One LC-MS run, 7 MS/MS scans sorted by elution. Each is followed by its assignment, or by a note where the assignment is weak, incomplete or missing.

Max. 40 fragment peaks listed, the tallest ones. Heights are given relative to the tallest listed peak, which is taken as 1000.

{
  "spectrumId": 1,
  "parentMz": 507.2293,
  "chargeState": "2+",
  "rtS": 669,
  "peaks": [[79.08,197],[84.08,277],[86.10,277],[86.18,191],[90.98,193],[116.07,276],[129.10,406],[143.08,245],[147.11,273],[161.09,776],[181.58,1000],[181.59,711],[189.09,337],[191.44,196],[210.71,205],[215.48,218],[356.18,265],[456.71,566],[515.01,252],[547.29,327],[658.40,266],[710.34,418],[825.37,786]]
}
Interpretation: TSDYDREK
Conf.: 99%
Modifications: none
Calculated mass: 1012.4462 Da
Error: -2.1 ppm
Bonds covered: 5 of 7
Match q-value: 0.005
Peak annotations: y6 = 825.37, a2 = 161.09, y7 2+ = 456.71, y5 = 710.34, y1-H2O = 129.10, b2 = 189.09, y4 = 547.29, imm K-NH3 = 84.08, y1 = 147.11

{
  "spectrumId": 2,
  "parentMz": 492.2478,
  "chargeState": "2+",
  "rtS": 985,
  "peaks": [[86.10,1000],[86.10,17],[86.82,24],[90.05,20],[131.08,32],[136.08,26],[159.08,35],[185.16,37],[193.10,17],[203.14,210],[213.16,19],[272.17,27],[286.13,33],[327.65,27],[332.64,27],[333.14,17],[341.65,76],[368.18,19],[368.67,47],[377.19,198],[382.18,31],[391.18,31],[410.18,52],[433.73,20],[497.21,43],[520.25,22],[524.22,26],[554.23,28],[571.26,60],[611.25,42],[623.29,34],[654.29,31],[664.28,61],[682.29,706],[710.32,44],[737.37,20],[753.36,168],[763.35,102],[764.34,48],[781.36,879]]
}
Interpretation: unknown

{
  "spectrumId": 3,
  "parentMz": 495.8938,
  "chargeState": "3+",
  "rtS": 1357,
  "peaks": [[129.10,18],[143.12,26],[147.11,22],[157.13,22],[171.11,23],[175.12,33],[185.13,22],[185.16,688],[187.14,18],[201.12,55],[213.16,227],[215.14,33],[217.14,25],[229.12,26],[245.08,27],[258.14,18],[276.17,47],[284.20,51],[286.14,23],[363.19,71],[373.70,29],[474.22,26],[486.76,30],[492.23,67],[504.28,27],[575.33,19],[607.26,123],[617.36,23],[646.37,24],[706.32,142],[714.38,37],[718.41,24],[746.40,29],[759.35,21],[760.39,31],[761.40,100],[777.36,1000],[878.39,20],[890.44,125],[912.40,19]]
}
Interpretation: IEETTSDYDREK
Conf.: 50%
Peak annotations: a2 = 215.14, y1 = 147.11, y7 = 912.40, y2-H2O = 258.14, y1-H2O = 129.10

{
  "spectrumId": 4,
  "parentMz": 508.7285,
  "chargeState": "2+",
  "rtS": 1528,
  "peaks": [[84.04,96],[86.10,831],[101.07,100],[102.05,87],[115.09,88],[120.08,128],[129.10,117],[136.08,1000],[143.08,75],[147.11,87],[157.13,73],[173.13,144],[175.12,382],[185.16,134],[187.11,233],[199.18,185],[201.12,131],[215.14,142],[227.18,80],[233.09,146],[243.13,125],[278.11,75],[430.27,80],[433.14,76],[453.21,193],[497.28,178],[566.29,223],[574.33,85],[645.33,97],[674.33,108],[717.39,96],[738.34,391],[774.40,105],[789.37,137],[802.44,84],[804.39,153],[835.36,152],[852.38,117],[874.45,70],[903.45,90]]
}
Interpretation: YNGDIYDR with an M+1 precursor
Conf.: 98%
Modifications: none
Calculated mass: 1014.4407 Da
Bonds covered: 5 of 7
Peak annotations: imm Y = 136.08, imm L/I = 86.10, y6 = 738.34, y1 = 175.12, y4 = 566.29, y3 = 453.21, y7-NH3 = 835.36, y7 = 852.38, b4-NH3 = 433.14, b2 = 278.11

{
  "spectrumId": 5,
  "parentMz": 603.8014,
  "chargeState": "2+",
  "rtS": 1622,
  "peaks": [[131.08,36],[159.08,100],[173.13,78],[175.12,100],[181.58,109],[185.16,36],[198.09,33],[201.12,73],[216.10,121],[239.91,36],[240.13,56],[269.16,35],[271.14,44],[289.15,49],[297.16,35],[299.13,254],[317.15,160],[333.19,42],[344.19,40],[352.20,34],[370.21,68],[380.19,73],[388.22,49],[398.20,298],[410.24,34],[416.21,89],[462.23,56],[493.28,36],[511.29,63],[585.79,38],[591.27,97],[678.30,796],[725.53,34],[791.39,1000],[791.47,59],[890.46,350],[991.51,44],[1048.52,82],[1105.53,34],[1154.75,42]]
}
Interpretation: TGASVISEETGR
Conf.: 99%
Modifications: none
Calculated mass: 1205.5888 Da
Error: -0.5 ppm
Bonds covered: 8 of 11
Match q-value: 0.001
Peak annotations: y7 = 791.39, y6 = 678.30, y8 = 890.46, b5-H2O = 398.20, b4-H2O = 299.13, b4 = 317.15, int(GAS) = 216.10, b2 = 159.08, y1 = 175.12, y5 = 591.27, b5 = 416.21, y10 = 1048.52, int(IS-CO) = 173.13, int(IS) = 201.12, b6-H2O = 511.29, y4 = 462.23, a4 = 289.15, a5 = 388.22, y3 = 333.19, a2 = 131.08, int(GAS-H2O) = 198.09

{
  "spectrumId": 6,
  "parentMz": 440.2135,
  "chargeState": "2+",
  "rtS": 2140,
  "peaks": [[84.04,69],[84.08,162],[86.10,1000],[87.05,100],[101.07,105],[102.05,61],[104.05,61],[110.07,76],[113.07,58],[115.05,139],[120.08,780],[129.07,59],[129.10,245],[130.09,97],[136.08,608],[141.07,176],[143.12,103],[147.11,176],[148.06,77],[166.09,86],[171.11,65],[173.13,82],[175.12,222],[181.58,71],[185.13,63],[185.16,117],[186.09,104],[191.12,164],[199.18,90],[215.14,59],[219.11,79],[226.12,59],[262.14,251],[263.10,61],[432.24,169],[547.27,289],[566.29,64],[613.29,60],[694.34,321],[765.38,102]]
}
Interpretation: GGAFDGIDK
Conf.: 99%
Modifications: none
Calculated mass: 878.4134 Da
Error: -1.1 ppm
Bonds covered: 6 of 8
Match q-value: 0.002
Peak annotations: imm L/I = 86.10, imm F = 120.08, y6 = 694.34, y5 = 547.27, y2 = 262.14, y1-H2O = 129.10, y1 = 147.11, y4 = 432.24, int(AF-CO) = 191.12, imm K-NH3 = 84.08, b2 = 115.05, int(GA-CO) = 101.07, b3 = 186.09, int(GI-CO) = 143.12, y7 = 765.38, a2 = 87.05, y1-NH3 = 130.09, int(AF) = 219.11, int(GI) = 171.11, int(FD) = 263.10, int(GA) = 129.07

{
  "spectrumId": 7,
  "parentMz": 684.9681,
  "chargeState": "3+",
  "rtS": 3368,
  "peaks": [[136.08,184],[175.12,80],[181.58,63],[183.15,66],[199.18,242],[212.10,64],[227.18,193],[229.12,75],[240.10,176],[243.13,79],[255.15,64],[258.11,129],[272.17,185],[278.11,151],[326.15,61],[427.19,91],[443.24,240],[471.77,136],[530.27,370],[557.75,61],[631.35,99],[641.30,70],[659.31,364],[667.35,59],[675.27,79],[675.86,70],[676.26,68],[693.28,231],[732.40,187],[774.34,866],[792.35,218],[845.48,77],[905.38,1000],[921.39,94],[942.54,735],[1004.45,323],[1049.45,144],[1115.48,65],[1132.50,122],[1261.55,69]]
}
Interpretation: none found

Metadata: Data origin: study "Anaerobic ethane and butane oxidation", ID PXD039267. Cell pellets washed in PBS, lysed in 5% SDS with DTT, alkylated with iodoacetamide, S-Trap digestion; nanoLC-MS/MS on Q Exactive HF-X; searched against closed MAGs in Proteome Discoverer. The sample: organism: enrichment culture dominated by Candidatus Alkanivorans nitratireducens; material: enrichment culture cells; treatment: ethane and nitrate; time: Phase 2 (nitrite reduction after nitrate depletion); setting: anaerobic bioreactor. enzyme=trypsin. Fragmentation | HCD.